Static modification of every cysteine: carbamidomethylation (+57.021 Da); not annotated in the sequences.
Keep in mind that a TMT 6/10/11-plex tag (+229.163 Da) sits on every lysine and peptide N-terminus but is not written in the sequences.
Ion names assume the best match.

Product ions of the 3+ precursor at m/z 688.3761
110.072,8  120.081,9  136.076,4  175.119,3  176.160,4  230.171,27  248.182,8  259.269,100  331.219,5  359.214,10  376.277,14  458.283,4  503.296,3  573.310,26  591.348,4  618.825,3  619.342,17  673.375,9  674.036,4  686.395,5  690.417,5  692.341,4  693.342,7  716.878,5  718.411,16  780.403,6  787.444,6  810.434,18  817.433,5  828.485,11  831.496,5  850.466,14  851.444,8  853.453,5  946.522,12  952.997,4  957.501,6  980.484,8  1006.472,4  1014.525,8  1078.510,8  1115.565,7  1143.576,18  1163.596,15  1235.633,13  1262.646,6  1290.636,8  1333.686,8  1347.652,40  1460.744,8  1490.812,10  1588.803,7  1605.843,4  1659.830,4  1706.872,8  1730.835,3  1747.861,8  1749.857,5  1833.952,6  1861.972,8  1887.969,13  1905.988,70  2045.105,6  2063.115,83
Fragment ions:
imm. F 120.081
intact tag 230.171
a1 331.219
b1 359.214
y1 376.277
b2 458.283
b3 573.310
b4 686.395
b5 787.444
y5 828.485
y8 1163.596
b9 1235.633
y11 1490.812
y12-NH3 1588.803
y12 1605.843
precursor 2063.115
Call: EVDITLPTDFGTFK with a sodium ion in place of a proton (+21.982 Da) (unlocalised), 90%
Source protein: Riboflavin biosynthesis protein RibBA (ribBA, P17620) | Location: 207-220

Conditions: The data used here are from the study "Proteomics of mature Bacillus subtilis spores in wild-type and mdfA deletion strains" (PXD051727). Sample from Bacillus subtilis PY79. Conditions of this sample: strain: PY79; material: mature spores; extract: high pH reversed-phase peptide fraction; fraction: 5. Cleavage enzyme: trypsin. Acquisition instrument: Orbitrap Fusion.